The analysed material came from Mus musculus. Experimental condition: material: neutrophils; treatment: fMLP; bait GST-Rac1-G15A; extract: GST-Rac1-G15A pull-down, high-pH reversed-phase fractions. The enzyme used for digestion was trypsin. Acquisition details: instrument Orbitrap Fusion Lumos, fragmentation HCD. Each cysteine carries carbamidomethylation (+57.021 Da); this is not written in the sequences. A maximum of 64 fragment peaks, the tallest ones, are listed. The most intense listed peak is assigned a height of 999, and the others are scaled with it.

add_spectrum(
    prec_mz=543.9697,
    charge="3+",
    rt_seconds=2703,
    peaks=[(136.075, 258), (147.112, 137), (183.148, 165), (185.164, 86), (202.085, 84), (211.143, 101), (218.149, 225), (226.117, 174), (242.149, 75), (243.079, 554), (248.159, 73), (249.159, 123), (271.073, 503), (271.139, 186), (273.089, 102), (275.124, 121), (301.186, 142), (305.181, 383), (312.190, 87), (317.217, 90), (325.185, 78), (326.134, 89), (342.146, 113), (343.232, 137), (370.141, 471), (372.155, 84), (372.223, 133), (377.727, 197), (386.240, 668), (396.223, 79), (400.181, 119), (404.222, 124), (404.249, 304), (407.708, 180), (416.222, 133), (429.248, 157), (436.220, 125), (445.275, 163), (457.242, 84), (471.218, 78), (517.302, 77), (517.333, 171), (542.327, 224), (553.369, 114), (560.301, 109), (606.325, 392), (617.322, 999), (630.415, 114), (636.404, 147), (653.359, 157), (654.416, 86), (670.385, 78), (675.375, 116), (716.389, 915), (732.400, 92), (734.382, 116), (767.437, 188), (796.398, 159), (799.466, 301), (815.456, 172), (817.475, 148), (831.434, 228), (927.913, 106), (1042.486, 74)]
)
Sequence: KLTPIT(-h2o)YPQGLAM(ox)AK (confidence 0.70)
Fragment assignments:
- y6+, 606.33
- b7+, 799.47
- immonium Y, 136.08
- y8+, 831.43
- y2+, 218.15
- y6-CH4SO+, 542.33
- y8-CH4SO+, 767.44
- y8-NH3++, 407.71
- parent++, 815.46
- b6+, 636.40
- y3-CH4SO+, 301.19
- y1+, 147.11
- b3+, 343.23
- y8++, 416.22
- y4-CH4SO+, 372.22
- y4+, 436.22
- y7+, 734.38
- b5+, 553.37
- y7-CH4SO+, 670.39